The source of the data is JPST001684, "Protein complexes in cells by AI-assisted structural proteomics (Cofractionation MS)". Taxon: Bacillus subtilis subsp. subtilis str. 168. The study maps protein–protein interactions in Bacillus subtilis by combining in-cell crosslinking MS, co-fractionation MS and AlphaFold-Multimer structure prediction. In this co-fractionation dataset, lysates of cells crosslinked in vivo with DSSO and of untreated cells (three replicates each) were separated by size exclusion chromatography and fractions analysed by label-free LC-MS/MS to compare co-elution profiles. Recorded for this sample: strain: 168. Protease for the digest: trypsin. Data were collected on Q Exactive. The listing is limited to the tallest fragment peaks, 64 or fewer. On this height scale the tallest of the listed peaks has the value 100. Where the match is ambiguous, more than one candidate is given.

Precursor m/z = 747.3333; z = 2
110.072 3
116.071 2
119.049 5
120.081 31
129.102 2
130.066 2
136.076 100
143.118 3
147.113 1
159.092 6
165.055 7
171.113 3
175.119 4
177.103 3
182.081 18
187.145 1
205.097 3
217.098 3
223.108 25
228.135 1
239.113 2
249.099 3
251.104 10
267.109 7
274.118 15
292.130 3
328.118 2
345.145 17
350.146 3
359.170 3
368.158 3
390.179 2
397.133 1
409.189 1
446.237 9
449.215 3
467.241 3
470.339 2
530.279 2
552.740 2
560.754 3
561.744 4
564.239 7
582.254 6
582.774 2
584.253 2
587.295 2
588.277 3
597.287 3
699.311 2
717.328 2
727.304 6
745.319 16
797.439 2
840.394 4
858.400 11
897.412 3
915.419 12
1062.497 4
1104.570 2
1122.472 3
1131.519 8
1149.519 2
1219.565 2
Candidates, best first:
1) EHTVDYIGFSYY	very high
Chemical formula: C71H92N14O22
Monoisotopic mass: 1492.6511 Da
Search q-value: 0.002
Protein match: Aryl-phospho-beta-D-glucosidase BglH (bglH, P40740)
Measured neutral mass: 1492.652 Da
Order not shown by the fragments: E1-H2, V4-D5
Assigned peaks:
110.072 3 immonium H
116.071 2 unknown
119.049 5 unknown
120.081 31 immonium F
129.102 2 unknown
130.066 2 unknown
136.076 100 immonium Y
143.118 3 internal-IG-CO
147.113 1 unknown
159.092 6 unknown
165.055 7 unknown
171.113 3 internal-IG
175.119 4 unknown
177.103 3 internal-GF-CO
182.081 18 y1
187.145 1 unknown
205.097 3 internal-GF
217.098 3 unknown
223.108 25 internal-SY-CO
228.135 1 unknown
239.113 2 a2
249.099 3 b2-H2O
251.104 10 internal-SY
267.109 7 b2
274.118 15 internal-GFS-H2O
292.130 3 internal-GFS
328.118 2 unknown
345.145 17 y2
350.146 3 b3-H2O
359.170 3 unknown
368.158 3 b3
390.179 2 unknown
397.133 1 unknown
409.189 1 unknown
446.237 9 unknown
449.215 3 b4-H2O
467.241 3 unknown
470.339 2 unknown
530.279 2 unknown
552.740 2 unknown
560.754 3 unknown
561.744 4 unknown
564.239 7 b5-H2O
582.254 6 b5
582.774 2 unknown
584.253 2 unknown
587.295 2 unknown
588.277 3 unknown
597.287 3 unknown
699.311 2 unknown
717.328 2 unknown
727.304 6 b6-H2O
745.319 16 b6
797.439 2 unknown
840.394 4 b7-H2O
858.400 11 b7
897.412 3 b8-H2O
915.419 12 b8
1062.497 4 b9
1104.570 2 unknown
1122.472 3 unknown
1131.519 8 b10-H2O
1149.519 2 b10
1219.565 2 unknown